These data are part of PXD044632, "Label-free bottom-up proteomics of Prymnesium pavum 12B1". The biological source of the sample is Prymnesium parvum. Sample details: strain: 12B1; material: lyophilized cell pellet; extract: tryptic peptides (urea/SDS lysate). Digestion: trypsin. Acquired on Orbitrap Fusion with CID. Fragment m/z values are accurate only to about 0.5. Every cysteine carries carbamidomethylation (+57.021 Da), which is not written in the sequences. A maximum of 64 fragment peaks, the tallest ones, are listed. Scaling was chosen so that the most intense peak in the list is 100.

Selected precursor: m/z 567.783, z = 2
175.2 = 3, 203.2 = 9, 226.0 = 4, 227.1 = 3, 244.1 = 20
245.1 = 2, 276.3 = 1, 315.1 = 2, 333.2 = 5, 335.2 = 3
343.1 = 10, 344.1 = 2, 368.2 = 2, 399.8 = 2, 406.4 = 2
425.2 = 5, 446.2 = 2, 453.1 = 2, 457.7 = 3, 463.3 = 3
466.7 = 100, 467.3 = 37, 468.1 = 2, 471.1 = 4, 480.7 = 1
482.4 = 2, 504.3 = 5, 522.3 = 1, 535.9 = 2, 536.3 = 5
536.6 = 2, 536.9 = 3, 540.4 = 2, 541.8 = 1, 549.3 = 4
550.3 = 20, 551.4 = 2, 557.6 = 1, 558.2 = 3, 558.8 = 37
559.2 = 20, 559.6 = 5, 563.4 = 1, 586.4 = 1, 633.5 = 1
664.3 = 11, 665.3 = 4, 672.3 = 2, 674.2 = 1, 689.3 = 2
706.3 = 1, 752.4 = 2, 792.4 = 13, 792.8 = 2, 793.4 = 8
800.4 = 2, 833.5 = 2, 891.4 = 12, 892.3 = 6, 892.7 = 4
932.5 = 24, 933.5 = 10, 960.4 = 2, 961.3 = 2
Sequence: TTPEAATGATSK
Estimated confidence: very likely
Not ruled out: n/a
Modified residues: none
Chemical formula: C46H79N13O20
Monoisotopic mass: 1133.5564 Da
Source protein: histidine kinase (AB1Y20_010543, A0AB34JSY6)
Position in protein: 785-796
Order taken from the database: P3-T7, G8-A9, T10-K12
Explained peaks: [(175.2, "a2"), (203.2, "b2"), (335.2, "y3"), (446.2, "y5-NH3"), (463.3, "y5"), (466.7, "y10++"), (558.8, "p-H2O++"), (932.5, "y10"), (933.5, "y10 iso1")]